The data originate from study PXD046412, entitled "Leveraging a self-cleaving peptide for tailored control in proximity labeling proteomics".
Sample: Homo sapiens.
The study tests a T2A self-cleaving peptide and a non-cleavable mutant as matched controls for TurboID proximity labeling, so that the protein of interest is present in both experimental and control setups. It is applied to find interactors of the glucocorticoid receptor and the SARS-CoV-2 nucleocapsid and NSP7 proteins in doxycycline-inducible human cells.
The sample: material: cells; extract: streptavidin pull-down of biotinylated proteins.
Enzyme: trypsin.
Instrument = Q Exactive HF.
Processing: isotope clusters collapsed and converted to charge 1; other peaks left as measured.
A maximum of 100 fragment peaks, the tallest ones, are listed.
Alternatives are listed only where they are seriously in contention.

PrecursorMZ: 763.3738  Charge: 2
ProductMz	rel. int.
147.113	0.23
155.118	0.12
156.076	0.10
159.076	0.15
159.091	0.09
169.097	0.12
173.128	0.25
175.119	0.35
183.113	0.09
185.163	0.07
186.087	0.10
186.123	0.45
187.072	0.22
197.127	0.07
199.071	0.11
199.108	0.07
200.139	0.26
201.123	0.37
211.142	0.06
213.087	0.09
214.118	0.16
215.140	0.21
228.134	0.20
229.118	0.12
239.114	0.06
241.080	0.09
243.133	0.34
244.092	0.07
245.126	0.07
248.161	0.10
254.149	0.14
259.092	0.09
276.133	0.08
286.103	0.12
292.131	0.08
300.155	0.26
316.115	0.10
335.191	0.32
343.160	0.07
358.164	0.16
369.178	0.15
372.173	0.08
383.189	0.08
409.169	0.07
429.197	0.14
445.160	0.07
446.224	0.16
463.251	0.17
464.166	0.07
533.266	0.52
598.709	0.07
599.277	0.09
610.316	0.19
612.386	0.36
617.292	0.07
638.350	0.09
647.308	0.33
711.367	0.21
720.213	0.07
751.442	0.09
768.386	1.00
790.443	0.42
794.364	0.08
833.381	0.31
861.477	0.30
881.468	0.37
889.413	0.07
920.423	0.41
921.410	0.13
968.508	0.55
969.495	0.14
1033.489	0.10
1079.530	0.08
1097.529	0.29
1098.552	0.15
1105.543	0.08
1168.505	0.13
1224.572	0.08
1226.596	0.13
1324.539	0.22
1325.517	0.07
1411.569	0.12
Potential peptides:
1. ADLEESLGTFQSTK [near certain, 99%]
PTMs: none | Elemental formula: C65H104N16O26 | Monoisotopic mass: 1524.7308 Da | Share of listed intensity explained: 33% | Backbone bonds with an ion: 12 of 13 | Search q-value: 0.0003 | Protein match: Pre-mRNA-splicing factor SYF1 (XAB2, Q9HCS7) | Protein positions: 491-504 | Taxon: Homo sapiens | Termini: one end was not made by the enzyme | Order taken from the database: A1-D2
Peak identities: y(7) = 768.386, y(9) = 968.508, y(8) = 881.468, y(3) = 335.191, y(10) = 1097.529, b(3) = 300.155, y(1) = 147.113, b(2) = 187.072, y(6) = 711.367, y(5) = 610.316, y(4) = 463.251, int. DLE = 358.164, y(4)-NH3 = 446.224, a(2) = 159.076, b(4) = 429.197, y(11) = 1226.596, y(2) = 248.161, y(10)-H2O = 1079.530